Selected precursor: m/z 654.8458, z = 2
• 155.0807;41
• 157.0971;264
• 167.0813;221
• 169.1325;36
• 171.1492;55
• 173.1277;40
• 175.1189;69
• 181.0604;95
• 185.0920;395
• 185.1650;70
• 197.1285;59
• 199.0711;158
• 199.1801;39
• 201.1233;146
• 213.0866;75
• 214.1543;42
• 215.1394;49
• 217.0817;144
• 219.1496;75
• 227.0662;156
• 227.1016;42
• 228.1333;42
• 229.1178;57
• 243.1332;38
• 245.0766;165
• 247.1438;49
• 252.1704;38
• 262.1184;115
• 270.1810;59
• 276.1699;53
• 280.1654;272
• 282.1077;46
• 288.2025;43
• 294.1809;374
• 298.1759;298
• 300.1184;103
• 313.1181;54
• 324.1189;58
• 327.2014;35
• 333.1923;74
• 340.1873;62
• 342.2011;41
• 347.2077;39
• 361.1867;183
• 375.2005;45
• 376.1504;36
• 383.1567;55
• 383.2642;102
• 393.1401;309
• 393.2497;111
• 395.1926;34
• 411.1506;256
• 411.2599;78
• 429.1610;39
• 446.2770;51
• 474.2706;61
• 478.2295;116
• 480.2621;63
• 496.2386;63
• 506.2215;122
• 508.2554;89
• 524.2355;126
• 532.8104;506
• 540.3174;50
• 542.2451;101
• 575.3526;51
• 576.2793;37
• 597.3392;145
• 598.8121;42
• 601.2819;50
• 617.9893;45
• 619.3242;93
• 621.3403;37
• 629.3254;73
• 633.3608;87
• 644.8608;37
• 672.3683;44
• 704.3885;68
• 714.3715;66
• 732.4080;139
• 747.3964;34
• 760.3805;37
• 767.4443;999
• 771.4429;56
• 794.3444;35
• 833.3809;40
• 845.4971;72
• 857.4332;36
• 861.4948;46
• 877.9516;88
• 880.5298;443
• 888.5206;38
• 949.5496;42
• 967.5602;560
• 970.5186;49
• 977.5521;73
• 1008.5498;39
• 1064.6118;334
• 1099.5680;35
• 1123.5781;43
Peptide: EDPSLIGGFVFK, very strong
Calculated mass: 1307.6762 Da; Precursor mass error: +0.7 ppm; Matched intensity: 64%; Protein match: ATP synthase subunit delta (atpH, O67527); Protein positions: 147-158; Organism: Aquifex aeolicus; Residues whose order the peaks leave open: E1-D2, I6-G7, F11-K12
Peak labels: 294.1809 [y2], 393.2497 [y3], 540.3174 [y4], 597.3392 [y5], 767.4443 [y7], 880.5298 [y8], 967.5602 [y9], 1064.6118 [y10], 532.8104 [y10^2+], 245.0766 [b2], 429.1610 [b4], 542.2451 [b5], 276.1699 [y2-18], 949.5496 [y9-18], 227.0662 [b2-18], 324.1189 [b3-18], 411.1506 [b4-18], 524.2355 [b5-18], 217.0817 [a2], 157.0971 [PS-28 internal], 167.0813 [PS-18 internal], 173.1277 [SL-28 internal], 185.0920 [PS internal], 201.1233 [SL internal], 213.0866 [DP internal], 219.1496 [FV-28 internal], 228.1333 [IGG internal], 247.1438 [FV internal], 262.1184 [GGF internal], 280.1654 [PSL-18 internal], 282.1077 [DPS-18 internal], 298.1759 [PSL internal], 300.1184 [DPS internal], 361.1867 [GGFV internal], 375.2005 [IGGF internal], 411.2599 [PSLI internal]

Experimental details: The biological source of the sample is Aquifex aeolicus. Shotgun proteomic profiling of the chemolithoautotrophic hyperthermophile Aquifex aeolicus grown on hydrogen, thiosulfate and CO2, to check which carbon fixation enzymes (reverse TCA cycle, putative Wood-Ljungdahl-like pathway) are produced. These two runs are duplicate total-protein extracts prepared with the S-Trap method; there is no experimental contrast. Experimental condition: strain: VF5; material: cells; medium: SME mineral medium with thiosulfate under H2/CO2; time: late exponential phase; extract: total protein extract (5% SDS), S-Trap digestion. Cleavage enzyme: trypsin. Precursors were fragmented using HCD; instrument: Q Exactive.